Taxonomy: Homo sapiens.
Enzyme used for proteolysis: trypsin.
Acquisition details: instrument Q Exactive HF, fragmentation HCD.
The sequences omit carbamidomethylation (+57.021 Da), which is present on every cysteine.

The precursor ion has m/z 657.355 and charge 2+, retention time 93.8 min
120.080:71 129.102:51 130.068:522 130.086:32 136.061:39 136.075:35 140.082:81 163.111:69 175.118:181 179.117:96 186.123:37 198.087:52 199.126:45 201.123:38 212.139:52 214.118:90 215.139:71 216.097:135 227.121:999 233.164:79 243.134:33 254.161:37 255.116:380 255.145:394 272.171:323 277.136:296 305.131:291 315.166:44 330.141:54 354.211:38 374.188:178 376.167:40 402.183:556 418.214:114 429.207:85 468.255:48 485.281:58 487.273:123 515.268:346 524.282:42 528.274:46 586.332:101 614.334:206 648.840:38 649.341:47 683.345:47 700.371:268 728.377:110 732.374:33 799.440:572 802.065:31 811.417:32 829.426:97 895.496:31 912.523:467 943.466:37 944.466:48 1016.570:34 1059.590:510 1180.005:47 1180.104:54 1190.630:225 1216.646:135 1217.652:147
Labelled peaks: y1 = 175.118, y2 = 272.171, y4 = 485.281, y5 = 586.332, y6 = 700.371, y7 = 799.440, y8 = 912.523, y9 = 1059.590, y10 = 1190.630, b2 = 255.116, b3 = 402.183, b4 = 515.268, b5 = 614.334, b6 = 728.377, b7 = 829.426, b8 = 943.466, y2-H2O = 254.161, y2-NH3 = 255.145, y3-NH3 = 354.211, y4-NH3 = 468.255, y6-NH3 = 683.345, y8-NH3 = 895.496, b7-H2O = 811.417, a2 = 227.121, a3 = 374.188, a4 = 487.273, parent-NH3 2+ = 648.840, VN-CO internal = 186.123, NT-H2O internal = 198.087, VN internal = 214.118, NT internal = 216.097, VNT internal = 315.166, NTN internal = 330.141, VNTN internal = 429.207, immonium F = 120.080, parent-NH3 2+ M+1 = 649.341
Top candidate: (+26)-PMFIVNTNVPR
Certainty: very likely
Could also be: none
PTMs: an acetaldehyde adduct on the N-terminus | Matched intensity: 73% | Bonds covered: 10 of 10 | Protein's organism: Homo sapiens | Order taken from the database: none